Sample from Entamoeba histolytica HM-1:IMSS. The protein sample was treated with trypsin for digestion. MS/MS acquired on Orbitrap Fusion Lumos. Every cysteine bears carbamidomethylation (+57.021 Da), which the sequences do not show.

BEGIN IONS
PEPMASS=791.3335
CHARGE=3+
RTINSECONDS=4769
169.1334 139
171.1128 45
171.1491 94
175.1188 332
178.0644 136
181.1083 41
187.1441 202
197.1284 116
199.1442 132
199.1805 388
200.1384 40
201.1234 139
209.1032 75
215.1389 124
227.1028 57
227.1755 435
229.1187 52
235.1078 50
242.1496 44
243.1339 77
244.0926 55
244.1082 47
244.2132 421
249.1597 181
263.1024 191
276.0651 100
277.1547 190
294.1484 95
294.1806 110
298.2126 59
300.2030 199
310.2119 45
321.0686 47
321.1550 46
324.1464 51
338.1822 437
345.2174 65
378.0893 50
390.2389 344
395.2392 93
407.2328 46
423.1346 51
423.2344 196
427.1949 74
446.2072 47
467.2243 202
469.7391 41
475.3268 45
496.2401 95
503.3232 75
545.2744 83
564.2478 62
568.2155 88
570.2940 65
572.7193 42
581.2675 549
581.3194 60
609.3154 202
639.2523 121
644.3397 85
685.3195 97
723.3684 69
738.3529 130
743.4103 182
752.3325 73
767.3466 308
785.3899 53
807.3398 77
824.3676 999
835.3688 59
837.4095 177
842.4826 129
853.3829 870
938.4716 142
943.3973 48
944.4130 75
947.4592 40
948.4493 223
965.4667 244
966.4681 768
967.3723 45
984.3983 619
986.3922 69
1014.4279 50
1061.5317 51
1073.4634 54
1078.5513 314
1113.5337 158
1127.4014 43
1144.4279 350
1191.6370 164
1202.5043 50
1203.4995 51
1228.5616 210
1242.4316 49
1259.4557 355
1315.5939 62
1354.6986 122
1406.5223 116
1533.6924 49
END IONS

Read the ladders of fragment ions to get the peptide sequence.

Neutral mass 2370.979 Da (precursor m/z 791.3335, 3+).

y ions read from the C-terminal end; the starting point is water plus a proton (19.018):
y1 175.1188: +156.1010 = R
y2 338.1822: +163.0634 = Y
y3 467.2243: +129.0421 = E
y4 581.2675: +114.0432 = N
y5 767.3466: +186.0791 = W
y6 824.3676: +57.0210 = G
y7 984.3983: +160.0307 = C(+57.02)
y8 1144.4279: +160.0296 = C(+57.02)
y9 1259.4557: +115.0278 = D
y10 1406.5223: +147.0666 = F
Beyond the last y ion, up to the whole peptide (MH+): 965.46 = residues not identified by this step

b series (read from the N-terminus; start 1.007, a proton):
b2 215.1389: +214.1316 = a gap, perhaps L/I + T
b4 423.2344: +208.0955 = a gap, perhaps A + H
b5 609.3154: +186.0810 = W
b6 738.3529: +129.0375 = E
b7 853.3829: +115.0300 = D
b8 966.4681: +113.0852 = L/I
b9 1113.5337: +147.0656 = F
b10 1228.5616: +115.0279 = D

What the steps support is [214.1316][208.0955]WEDLFDCCGWNEYR; they leave the rest open. Any L could be I.

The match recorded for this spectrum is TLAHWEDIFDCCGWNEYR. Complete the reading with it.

TL weighs 214.132, for the gap of 214.1316.
AH weighs 208.096, for the gap of 208.0955.
Calculated mass 2370.979 Da; observed 2370.979 Da.

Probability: 0.99
Identified fragments: y_1 (175.12) | int. AH-CO (181.11) | a_2 (187.14) | b_2-H2O (197.13) | int. DI-CO (201.12) | int. AH (209.10) | b_2 (215.14) | int. DI (229.12) | int. FD-CO (235.11) | int. NE (244.09) | int. GW (244.11) | int. FD (263.10) | int. DC (276.07) | int. CC (321.07) | y_2-NH3 (321.16) | int. HW (324.15) | y_2 (338.18) | int. CCG (378.09) | a_4 (395.24) | int. FDC (423.13) | b_4 (423.23) | b_7++ (427.19) | y_3 (467.22) | int. HWED (568.22) | y_8++ (572.72) | y_4 (581.27) | a_5 (581.32) | b_5 (609.32) | b_6 (738.35) | y_5 (767.35) | y_6-NH3 (807.34) | y_6 (824.37) | b_7-H2O (835.37) | b_7 (853.38) | a_8 (938.47) | b_8-H2O (948.45) | b_8 (966.47) | y_7-NH3 (967.37) | y_7 (984.40) | b_9 (1113.53) | y_8-NH3 (1127.40) | y_8 (1144.43) | b_10 (1228.56) | y_9-NH3 (1242.43) | y_9 (1259.46) | y_10 (1406.52)